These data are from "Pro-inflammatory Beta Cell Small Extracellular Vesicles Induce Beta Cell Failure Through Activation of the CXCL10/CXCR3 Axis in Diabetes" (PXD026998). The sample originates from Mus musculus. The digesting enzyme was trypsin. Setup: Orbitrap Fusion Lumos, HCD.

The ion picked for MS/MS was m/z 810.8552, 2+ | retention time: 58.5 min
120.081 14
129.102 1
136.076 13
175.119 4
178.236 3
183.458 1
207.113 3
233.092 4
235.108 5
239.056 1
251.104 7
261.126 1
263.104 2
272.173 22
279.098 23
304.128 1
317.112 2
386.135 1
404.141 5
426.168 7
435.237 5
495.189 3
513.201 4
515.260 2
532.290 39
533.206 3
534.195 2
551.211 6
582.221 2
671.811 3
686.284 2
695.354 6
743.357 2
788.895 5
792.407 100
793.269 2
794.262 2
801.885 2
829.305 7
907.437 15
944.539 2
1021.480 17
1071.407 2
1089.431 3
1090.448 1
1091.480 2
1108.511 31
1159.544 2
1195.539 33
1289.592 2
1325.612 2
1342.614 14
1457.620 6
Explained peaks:
120.081  imm. F
136.076  imm. Y
175.119  y1
207.113  int. FS-CO
235.108  int. FS
251.104  a2
261.126  int. PY
263.104  int. DF
272.173  y2
279.098  b2
317.112  int. SND
404.141  int. SSND
426.168  b3
435.237  y3
495.189  b4-H2O
513.201  b4
515.260  y4-NH3
532.290  y4
582.221  b5-H2O
671.811  y11(2+)
695.354  y5
792.407  y6
829.305  b7
907.437  y7
1021.480  y8
1071.407  b9-H2O
1089.431  b9
1091.480  y9-NH3
1108.511  y9
1195.539  y10
1342.614  y11
Potential peptides:
* YDFSSNDPYPYPR	high
Modifications: none; Molecular formula: C75H97N17O24; Mass error: +4.1 ppm; Intensity explained: 88%; Cleavages seen: 11 of 12; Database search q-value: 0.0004; Protein match: Neuroendocrine convertase 2 (Pcsk2, P21661); Location: 186-198; Organism: Mus musculus; Measured neutral mass: 1619.696 Da; Specificity: one end was not made by the enzyme; Order taken from the database: Y1-D2